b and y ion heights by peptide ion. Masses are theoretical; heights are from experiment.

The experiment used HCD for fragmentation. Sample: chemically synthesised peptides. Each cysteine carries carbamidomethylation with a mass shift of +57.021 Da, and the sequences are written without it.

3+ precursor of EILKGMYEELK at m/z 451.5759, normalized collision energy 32
147.113 0.73 (y1)
243.134 0.08 (b2)
260.197 0.94 (y2)
341.176 0.10 (y5(2+))
389.239 0.38 (y3)
435.207 0.03 (y7(2+))
499.255 0.65 (y8(2+))
518.282 0.97 (y4)
555.797 0.22 (y9(2+))
672.375 0.03 (b6)
681.345 0.99 (y5)
812.386 0.10 (y6)
869.407 1.00 (y7)
964.481 0.03 (b8)
997.502 0.10 (y8)

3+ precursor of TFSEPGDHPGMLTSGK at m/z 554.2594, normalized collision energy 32
147.113 0.04 (y1)
204.134 0.05 (y2)
249.123 0.15 (b2)
291.166 0.06 (y3)
336.155 0.02 (b3)
392.214 0.05 (y4)
395.710 0.04 (y8(2+))
464.239 0.03 (y9(2+))
505.298 0.02 (y5)
521.753 0.01 (y10(2+))
550.264 0.03 (y11(2+))
598.790 1.00 (y12(2+))
636.339 0.01 (y6)
663.311 0.01 (y13(2+))
693.360 0.04 (y7)
706.827 0.22 (y14(2+))
780.362 0.02 (y15(2+))
790.413 0.21 (y8)
927.472 0.03 (y9)
1099.520 0.02 (y11)
1196.573 0.05 (y12)

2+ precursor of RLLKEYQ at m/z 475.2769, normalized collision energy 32
147.076 1.00 (y1)
270.192 0.08 (b2)
310.140 0.38 (y2)
320.711 0.18 (b5(2+))
383.277 0.48 (b3)
402.242 0.32 (b6(2+))
511.371 0.53 (b4)
567.277 0.06 (y4)
640.414 0.85 (b5)
680.361 0.02 (y5)
803.477 0.41 (b6)